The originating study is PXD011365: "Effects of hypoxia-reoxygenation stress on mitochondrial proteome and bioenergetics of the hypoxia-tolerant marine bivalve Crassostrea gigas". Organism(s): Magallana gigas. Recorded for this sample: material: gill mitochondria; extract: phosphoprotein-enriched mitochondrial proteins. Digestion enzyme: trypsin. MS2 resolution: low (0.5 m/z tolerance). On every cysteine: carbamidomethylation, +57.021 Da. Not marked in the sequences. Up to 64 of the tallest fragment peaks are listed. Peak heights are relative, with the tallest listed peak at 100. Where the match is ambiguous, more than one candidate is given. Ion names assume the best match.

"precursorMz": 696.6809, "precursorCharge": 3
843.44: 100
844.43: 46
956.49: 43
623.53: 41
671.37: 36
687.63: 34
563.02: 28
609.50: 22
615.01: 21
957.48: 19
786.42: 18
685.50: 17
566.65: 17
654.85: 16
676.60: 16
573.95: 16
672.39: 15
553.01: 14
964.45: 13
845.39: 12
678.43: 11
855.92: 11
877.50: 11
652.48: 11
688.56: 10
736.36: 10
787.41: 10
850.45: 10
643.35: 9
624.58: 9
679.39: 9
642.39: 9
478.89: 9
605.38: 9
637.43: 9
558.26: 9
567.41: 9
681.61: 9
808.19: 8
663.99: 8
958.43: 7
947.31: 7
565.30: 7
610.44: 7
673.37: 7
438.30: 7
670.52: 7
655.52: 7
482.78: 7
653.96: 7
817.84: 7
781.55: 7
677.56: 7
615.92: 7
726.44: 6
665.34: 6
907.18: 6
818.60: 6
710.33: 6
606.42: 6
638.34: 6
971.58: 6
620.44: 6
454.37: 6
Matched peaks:
y6: 671.37
y7: 786.42
y8: 843.44
y9: 956.49
y9^2: 478.89
y11^2: 563.02
y14^2: 726.44
y15^2: 808.19
b5: 637.43
b6: 736.36
b8: 964.45
b8^2: 482.78
b11^2: 623.53
b18^2: 971.58
b7 or b16^2: 850.45
y6+i: 672.39
y7+i: 787.41
y8+i: 844.43
y9+i: 957.48
Peptide candidates:
* MKDVYVNNPALGDPNALEK, probability 90%
Modifications: none; Chemical formula: C91H146N24O30S; Theoretical neutral mass: 2087.0357 Da; Mass error: -7.1 ppm; Share of listed intensity explained: 49%; Backbone bonds with an ion: 9 of 18; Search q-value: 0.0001; Measured neutral mass: 2087.021 Da; Residues the ladder does not order: M1-V4, P9-A10, P14-E18